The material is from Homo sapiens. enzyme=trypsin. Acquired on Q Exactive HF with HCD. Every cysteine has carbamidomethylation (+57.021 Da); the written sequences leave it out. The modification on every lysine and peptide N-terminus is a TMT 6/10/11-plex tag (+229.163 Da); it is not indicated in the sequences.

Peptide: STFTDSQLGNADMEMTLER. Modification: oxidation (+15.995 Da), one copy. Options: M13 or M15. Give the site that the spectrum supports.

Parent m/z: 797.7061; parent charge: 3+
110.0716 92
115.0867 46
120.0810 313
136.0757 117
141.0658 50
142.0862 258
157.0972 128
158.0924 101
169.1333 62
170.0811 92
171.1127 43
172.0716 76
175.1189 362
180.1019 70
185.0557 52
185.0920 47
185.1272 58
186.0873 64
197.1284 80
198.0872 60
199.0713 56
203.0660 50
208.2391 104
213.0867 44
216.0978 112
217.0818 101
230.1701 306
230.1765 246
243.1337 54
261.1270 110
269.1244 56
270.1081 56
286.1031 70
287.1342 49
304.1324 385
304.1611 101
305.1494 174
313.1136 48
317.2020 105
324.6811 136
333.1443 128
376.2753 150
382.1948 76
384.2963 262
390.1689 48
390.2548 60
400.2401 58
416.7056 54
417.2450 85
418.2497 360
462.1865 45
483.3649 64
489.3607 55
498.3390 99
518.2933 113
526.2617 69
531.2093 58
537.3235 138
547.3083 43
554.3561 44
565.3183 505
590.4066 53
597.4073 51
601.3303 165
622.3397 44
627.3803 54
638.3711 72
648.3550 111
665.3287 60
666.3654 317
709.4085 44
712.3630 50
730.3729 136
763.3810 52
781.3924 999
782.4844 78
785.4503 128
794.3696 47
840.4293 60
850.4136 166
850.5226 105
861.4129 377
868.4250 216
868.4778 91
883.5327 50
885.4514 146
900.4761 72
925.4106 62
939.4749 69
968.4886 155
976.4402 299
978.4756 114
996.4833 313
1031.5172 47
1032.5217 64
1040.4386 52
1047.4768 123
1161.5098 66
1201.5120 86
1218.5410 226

M15 is the modified position, so the peptide reads STFTDSQLGNADMEM[Oxidation]TLER. Agreement with y_5 at 665.3287 and y_6 at 794.3696 is found for M15 but not for M13.

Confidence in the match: confident, 98%
Fragment ions:
120.0810	imm(F)
158.0924	y_1-NH3
175.1189	y_1
230.1701	tag ion
287.1342	y_2-NH3
304.1611	y_2
317.2020	b_1
390.2548	a_2
400.2401	b_2-H2O
417.2450	y_3
418.2497	b_2
518.2933	y_4
537.3235	a_3
547.3083	b_3-H2O
565.3183	b_3
601.3303	y_5-CH4SO
638.3711	a_4
648.3550	b_4-H2O
665.3287	y_5
666.3654	b_4
730.3729	y_6-CH4SO
763.3810	b_5-H2O
781.3924	b_5
794.3696	y_6
840.4293	a_6
850.4136	b_6-H2O
861.4129	y_7-CH4SO
868.4250	b_6
925.4106	y_7
968.4886	a_7
976.4402	y_8-CH4SO
978.4756	b_7-H2O
996.4833	b_7
1040.4386	y_8
1047.4768	y_9-CH4SO
1218.5410	y_11-CH4SO